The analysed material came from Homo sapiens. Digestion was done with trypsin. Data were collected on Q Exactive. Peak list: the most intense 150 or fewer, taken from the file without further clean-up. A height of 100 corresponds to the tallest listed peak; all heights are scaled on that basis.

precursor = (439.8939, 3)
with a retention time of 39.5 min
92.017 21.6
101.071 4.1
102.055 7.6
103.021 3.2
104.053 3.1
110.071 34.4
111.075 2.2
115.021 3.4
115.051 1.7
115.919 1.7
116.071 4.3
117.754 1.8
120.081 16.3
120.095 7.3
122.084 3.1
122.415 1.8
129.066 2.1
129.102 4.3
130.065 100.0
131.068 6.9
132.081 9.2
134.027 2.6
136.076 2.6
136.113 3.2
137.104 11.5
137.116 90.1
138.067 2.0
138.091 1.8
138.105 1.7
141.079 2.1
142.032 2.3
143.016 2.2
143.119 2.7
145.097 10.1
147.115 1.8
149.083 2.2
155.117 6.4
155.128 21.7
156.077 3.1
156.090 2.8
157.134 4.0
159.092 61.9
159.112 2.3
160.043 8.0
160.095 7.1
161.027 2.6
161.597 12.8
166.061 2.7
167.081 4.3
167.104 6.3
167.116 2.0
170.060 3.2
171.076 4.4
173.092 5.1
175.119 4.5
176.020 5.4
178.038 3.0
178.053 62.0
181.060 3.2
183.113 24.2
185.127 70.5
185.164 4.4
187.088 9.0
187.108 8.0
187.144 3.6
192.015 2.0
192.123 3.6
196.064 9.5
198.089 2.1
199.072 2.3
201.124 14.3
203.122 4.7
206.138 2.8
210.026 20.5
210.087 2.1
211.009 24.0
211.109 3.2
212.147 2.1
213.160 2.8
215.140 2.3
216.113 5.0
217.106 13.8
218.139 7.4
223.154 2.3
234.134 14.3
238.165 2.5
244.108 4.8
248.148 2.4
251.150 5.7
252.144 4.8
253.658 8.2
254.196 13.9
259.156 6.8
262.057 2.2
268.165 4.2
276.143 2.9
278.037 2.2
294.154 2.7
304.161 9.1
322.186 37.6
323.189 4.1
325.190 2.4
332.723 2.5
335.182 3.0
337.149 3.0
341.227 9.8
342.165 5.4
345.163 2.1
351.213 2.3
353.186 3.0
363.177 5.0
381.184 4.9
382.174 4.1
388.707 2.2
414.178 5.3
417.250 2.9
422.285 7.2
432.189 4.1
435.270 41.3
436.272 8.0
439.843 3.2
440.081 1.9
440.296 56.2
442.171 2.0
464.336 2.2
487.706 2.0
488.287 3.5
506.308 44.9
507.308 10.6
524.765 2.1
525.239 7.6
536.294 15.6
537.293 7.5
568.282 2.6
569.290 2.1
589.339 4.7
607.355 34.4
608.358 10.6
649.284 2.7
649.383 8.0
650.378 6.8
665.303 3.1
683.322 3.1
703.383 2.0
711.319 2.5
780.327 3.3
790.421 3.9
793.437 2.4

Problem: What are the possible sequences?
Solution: DK[Label:13C(6)15N(2)]ESGWTALHR[Label:13C(6)15N(4)] (confidence 99%)

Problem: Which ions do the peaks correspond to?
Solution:
102.055 → imm(E)
110.071 → imm(H)
111.075 → imm(H) iso1
159.092 → imm(W)
160.095 → imm(W) iso1
161.597 → y2(2+)
167.116 → y1-18
185.127 → y1
218.139 → y3(2+)
234.134 → b2-18
252.144 → b2
253.658 → y4(2+)
322.186 → y2
323.189 → y2 iso1
363.177 → b3-18
381.184 → b3
388.707 → y6-17(2+)
432.189 → int. SGWT
435.270 → y3
436.272 → y3 iso1
506.308 → y4
507.308 → y4 iso1
524.765 → y9-18(2+)
525.239 → b5
589.339 → y5-18
607.355 → y5
608.358 → y5 iso1
683.322 → a6
711.319 → b6
793.437 → y6

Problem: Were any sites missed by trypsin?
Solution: No.

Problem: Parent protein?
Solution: Inhibitor of Bruton tyrosine kinase (IBTK, Q9P2D0), residues 82 to 92.